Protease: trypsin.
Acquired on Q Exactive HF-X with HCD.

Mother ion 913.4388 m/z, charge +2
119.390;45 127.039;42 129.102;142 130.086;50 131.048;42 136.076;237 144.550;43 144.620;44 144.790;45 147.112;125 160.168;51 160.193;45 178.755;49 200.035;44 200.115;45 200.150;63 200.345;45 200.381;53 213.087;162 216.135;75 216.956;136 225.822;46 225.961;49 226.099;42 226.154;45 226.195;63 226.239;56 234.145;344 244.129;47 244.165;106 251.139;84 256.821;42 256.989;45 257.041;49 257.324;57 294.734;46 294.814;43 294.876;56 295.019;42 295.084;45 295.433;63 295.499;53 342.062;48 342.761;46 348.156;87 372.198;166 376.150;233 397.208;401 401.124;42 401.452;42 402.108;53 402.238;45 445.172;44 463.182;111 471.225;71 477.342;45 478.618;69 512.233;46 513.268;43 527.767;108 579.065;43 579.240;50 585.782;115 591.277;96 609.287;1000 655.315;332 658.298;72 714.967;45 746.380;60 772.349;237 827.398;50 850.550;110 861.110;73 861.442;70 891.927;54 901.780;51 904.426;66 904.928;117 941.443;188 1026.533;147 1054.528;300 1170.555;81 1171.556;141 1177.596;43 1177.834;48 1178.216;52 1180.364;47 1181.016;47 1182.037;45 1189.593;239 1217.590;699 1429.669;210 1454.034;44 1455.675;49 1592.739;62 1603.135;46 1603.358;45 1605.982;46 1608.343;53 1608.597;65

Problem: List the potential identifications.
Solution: {"TNRPADTANIYPDYSK": 0.99}

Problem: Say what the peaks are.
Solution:
129.102,y1-H2O
130.086,y1-NH3
136.076,immonium Y
147.112,y1
213.087,internal PD
216.135,y2-H2O
234.145,y2
372.198,b3
376.150,internal YPD
397.208,y3
463.182,internal PDYS
471.225,b9²⁺
512.233,y4
527.767,b10²⁺
591.277,y5-H2O
609.287,y5
655.315,b6
772.349,y6
827.398,b8
904.426,precursor-H2O²⁺
904.928,precursor-NH3²⁺
941.443,b9
1026.533,a10
1054.528,b10
1171.556,y10
1189.593,a11
1217.590,b11
1429.669,b13
1592.739,b14

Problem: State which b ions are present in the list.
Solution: b3, b6, b8, b9, b10, b11, b13 and b14.

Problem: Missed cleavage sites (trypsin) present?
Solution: Zero missed sites.

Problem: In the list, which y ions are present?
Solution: y1, y2, y3, y4, y5, y6 and y10.

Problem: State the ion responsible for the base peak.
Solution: At m/z 609.287: y5, corresponding to the last 5 residues (PDYSK), charge 1+.